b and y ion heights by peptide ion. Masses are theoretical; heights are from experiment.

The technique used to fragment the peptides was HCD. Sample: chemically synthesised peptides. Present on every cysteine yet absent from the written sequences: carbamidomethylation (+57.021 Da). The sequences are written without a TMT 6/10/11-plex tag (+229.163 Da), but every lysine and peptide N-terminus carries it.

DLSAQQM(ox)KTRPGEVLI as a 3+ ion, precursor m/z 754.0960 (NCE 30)
345.197	100	b1

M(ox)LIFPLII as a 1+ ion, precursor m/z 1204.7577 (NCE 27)
245.186	1	y2
377.206	7	b1
455.323	6	y4
490.290	16	b2
602.391	9	y5
603.374	53	b3
750.442	100	b4
847.495	3	b5
960.579	20	b6
1073.663	23	b7

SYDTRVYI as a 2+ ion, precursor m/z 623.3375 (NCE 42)
132.102	3	y1
295.165	13	y2
317.202	17	b1
426.724	21	b5^2+
476.258	4	b6^2+
480.266	16	b2
550.335	4	y4
557.790	2	b7^2+
595.292	100	b3
651.382	77	y5
696.340	12	b4
766.409	3	y6
929.473	3	y7

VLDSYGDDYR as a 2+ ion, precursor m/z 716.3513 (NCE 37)
175.119	46	y1
329.239	20	b1
338.182	100	y2
442.323	8	b2
453.209	13	y3
557.350	25	b3
625.258	1	y5
644.382	12	b4
788.321	2	y6
807.445	3	b5
864.466	2	b6
875.353	19	y7
979.493	6	b7
990.380	3	y8
1094.520	15	b8
1103.464	6	y9
1257.584	5	b9

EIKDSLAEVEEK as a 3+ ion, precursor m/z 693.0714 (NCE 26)
359.213	11	b1
376.276	21	y1
415.281	6	b3^2+
472.297	5	b2
472.794	100	b4^2+
505.318	26	y2
516.310	18	b5^2+
572.853	32	b6^2+
608.371	42	b7^2+
634.361	40	y3
672.892	69	b8^2+
722.427	40	b9^2+
733.429	31	y4
786.948	29	b10^2+
803.459	8	y10^2+
851.469	15	b11^2+
860.001	13	y11^2+
862.472	18	y5
933.509	19	y6
1046.593	5	y7
1133.625	32	y8
1144.698	3	b6
1215.735	3	b7
1248.652	3	y9

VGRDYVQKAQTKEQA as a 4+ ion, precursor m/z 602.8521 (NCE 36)
218.114	5	y2
271.684	20	b3^2+
329.198	100	b4^2+
329.239	10	b1
386.260	5	b2
410.729	10	b5^2+
460.264	10	b6^2+
468.950	10	b8^3+
492.629	15	b9^3+
524.293	10	b7^2+
535.316	20	b10^3+
568.998	10	b11^3+
681.411	20	y8^2+
688.084	10	b12^3+
694.057	5	y14^3+
704.414	20	y4
738.440	10	b9^2+
794.975	10	y10^2+
805.462	25	y5
876.506	30	y11^2+
933.520	15	y6
934.020	10	y12^2+
1004.557	15	y7
1047.578	25	b7

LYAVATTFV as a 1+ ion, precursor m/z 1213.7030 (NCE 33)
265.155	3	y2
343.254	56	b1
366.202	1	y3
506.318	57	b2
577.355	100	b3
676.423	75	b4
747.460	44	b5
848.508	18	b6
949.556	6	b7

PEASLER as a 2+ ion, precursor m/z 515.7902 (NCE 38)
175.119	100	y1
304.162	2	y2
456.266	10	b2
504.278	2	y4
527.303	10	b3
575.315	16	y5
614.335	25	b4
704.357	4	y6
727.419	16	b5
856.461	27	b6

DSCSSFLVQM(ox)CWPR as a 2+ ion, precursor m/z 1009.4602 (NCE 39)
175.119	41	y1
272.172	53	y2
345.197	100	b1
432.229	26	b2
458.251	29	y3
592.260	29	b3
618.282	29	y4
679.292	26	b4
765.317	4	y5
766.324	53	b5
913.392	93	b6
1026.476	78	b7
1125.545	41	b8
1253.603	14	b9

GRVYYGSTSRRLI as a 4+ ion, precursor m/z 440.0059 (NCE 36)
132.102	13	y1
222.150	56	b2^2+
245.186	3	y2
271.684	7	b3^2+
287.192	11	b1
322.714	6	y5^2+
353.216	44	b4^2+
401.287	25	y3
416.754	8	y7^2+
434.748	25	b5^2+
445.264	86	y8^2+
452.912	15	b10^3+
463.258	94	b6^2+
490.944	49	y12^3+
504.946	18	b11^3+
506.774	61	b7^2+
526.796	100	y9^2+
542.641	7	b12^3+
557.298	13	b8^2+
600.814	4	b9^2+
608.328	49	y10^2+
657.862	17	y11^2+
678.865	7	b10^2+

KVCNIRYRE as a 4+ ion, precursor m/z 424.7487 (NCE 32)
148.060	13	y1
294.218	24	b1^2+
304.162	8	y2
343.752	70	b2^2+
368.709	6	y5^2+
410.590	26	b6^3+
423.767	53	b3^2+
464.944	12	b7^3+
467.225	50	y3
480.789	100	b4^2+
505.745	9	y7^2+
537.331	24	b5^2+
555.280	16	y8^2+

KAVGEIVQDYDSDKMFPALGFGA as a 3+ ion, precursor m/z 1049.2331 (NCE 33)
147.076	11	y2
294.145	18	y3
294.218	3	b1^2+
329.736	3	b2^2+
351.166	11	y4
379.270	8	b3^2+
464.250	16	y5
472.302	66	b5^2+
528.845	84	b6^2+
578.379	82	b7^2+
587.428	32	b1
632.340	63	y7
642.408	47	b8^2+
658.465	11	b2
699.922	100	b9^2+
757.534	13	b3
779.409	8	y8
781.453	18	b10^2+
814.555	8	b4
838.967	32	b11^2+
939.996	18	b13^2+
943.598	21	b5
1056.682	16	b6
1118.625	39	b14^2+
1155.750	18	b7
1184.145	58	b15^2+
1257.679	89	b16^2+
1306.206	8	b17^2+
1341.724	26	b18^2+
1398.266	8	b19^2+
1398.836	21	b9
1426.777	11	b20^2+
1469.766	5	y12

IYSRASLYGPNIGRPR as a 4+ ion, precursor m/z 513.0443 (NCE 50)
175.119	100	y1
243.151	5	y4^2+
272.172	47	y2
299.693	6	y5^2+
343.254	84	b1
356.714	2	y6^2+
375.229	19	b4^2+
405.241	8	y7^2+
410.748	5	b5^2+
428.273	1	y3
433.751	13	y8^2+
454.264	30	b6^2+
485.294	15	y4
506.318	30	b2
510.806	19	b7^2+
515.283	9	y9^2+
593.350	19	b3
598.378	7	y5
615.341	5	y11^2+
620.848	16	b9^2+
669.374	3	b10^2+
712.421	7	y6
726.396	4	b11^2+
749.451	6	b4
772.426	6	y14^2+
809.474	4	y7
811.449	2	b13^2+
820.488	3	b5
866.495	7	y8
889.499	3	b14^2+
907.520	6	b6
1020.604	3	b7
1029.559	5	y9